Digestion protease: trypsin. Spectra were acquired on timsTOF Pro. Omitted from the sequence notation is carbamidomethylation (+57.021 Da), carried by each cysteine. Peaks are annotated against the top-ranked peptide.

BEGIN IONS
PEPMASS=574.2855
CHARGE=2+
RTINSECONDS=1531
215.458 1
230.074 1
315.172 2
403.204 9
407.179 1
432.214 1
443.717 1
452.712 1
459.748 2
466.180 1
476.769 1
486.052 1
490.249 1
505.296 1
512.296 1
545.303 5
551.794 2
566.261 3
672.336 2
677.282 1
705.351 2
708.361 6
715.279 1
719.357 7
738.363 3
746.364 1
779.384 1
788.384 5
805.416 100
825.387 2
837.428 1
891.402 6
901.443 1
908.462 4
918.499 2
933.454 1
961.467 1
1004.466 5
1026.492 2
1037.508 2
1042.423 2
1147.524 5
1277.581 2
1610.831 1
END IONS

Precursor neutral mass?
1146.556 Da, the result of (m/z minus 1.00728) times 2.

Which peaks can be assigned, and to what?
{"b2": 230.07, "a3": 315.17, "y6^2": 403.20, "y3": 432.21, "y7^2": 459.75, "y4": 545.30, "y5": 708.36, "y6-17": 788.38, "y6": 805.42, "y7": 918.50}

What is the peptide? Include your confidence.
#1 DNIPYLEQR (confidence 99%)

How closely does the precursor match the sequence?
The deviation from the calculated m/z of 574.2907 is -9.1 ppm.

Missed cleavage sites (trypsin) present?
There are none.